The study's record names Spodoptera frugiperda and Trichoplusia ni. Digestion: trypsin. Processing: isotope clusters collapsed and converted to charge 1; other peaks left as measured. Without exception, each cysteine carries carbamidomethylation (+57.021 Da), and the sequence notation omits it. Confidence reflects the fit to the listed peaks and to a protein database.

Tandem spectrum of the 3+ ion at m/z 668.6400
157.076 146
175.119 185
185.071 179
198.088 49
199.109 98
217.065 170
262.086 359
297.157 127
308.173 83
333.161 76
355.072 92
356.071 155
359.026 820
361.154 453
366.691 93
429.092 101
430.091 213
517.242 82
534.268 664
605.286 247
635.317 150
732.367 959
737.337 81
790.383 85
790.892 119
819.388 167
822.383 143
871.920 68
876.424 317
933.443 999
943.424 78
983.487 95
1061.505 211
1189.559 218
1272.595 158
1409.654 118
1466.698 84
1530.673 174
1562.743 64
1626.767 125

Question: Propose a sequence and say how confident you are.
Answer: M(ox)NVLGHM(ox)QQGGSPTPFDR
Assignment confidence: 0.99
Other possibilities: none close

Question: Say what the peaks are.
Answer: y1 175.119; y4 534.268; y5 635.317; y6 732.367; y6++ 366.691; y8 876.424; y9 933.443; y10 1061.505; y11 1189.559; y13++ 737.337; y14 1530.673; y15++ 822.383; y16++ 871.920; b2 262.086; b3 361.154; b8 943.424; y4-NH3 517.242; y12-CH4SO 1272.595; y13-CH4SO 1409.654; y15-CH4SO++ 790.383; b2-CH4SO 198.088; b3-CH4SO 297.157; a3 333.161; internal-PT 199.109; internal-LGH 308.173

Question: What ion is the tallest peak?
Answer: The identity of the m/z 933.443 peak is y9: the last 9 residues (GGSPTPFDR), charge 1+.

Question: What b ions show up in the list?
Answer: b2, b3 and b8.

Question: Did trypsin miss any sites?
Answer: No.